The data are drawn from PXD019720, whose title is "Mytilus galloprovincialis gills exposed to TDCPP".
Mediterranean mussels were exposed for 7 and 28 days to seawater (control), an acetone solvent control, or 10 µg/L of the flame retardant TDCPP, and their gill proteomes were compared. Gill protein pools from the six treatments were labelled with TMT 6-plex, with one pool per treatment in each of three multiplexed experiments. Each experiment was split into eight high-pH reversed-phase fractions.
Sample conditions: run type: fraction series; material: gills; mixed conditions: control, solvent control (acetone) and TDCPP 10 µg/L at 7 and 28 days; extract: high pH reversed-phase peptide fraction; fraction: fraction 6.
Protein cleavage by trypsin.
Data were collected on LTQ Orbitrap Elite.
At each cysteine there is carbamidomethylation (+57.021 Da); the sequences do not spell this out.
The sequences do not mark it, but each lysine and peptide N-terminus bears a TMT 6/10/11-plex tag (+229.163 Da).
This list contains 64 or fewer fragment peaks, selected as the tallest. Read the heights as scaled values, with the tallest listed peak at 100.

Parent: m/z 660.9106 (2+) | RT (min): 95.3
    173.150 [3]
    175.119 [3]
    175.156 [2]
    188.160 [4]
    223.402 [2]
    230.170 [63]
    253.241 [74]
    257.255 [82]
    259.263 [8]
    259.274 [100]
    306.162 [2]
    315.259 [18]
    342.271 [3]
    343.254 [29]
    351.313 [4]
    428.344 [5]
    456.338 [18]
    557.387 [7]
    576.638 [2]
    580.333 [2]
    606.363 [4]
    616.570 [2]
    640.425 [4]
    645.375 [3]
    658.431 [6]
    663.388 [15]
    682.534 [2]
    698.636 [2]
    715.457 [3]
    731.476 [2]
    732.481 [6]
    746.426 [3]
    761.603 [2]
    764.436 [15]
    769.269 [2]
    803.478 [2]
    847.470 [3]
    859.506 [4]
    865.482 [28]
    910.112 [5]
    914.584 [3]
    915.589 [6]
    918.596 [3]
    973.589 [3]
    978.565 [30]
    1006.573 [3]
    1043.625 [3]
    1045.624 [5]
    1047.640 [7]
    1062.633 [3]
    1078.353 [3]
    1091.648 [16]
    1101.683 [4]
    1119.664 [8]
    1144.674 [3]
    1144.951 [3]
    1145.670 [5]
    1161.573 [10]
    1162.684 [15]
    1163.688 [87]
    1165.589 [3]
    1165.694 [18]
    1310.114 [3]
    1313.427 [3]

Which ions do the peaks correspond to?
y3 +KET = 606.363; y4 +G = 663.388; y5 +T = 764.436; y6 +T = 865.482; y7 +L = 978.565; b1 +L = 343.254; b2 +L = 456.338; b3 +T = 557.387; b4 +T = 658.431; b5 +G = 715.457; y4-H2O = 645.375; y5-H2O = 746.426; y6-H2O = 847.470; b4-H2O = 640.425; a1 = 315.259; a2 = 428.344; cleaved tag = 230.170

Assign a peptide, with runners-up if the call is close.
LLTTGKET
Confidence: 99%

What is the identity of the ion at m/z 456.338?
m/z 456.338 is assigned as b2, that is, the first 2 residues (LL), charge 1+.

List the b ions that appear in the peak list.
b1, b2, b3, b4 and b5.

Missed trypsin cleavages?
1; cleavage was missed after K6.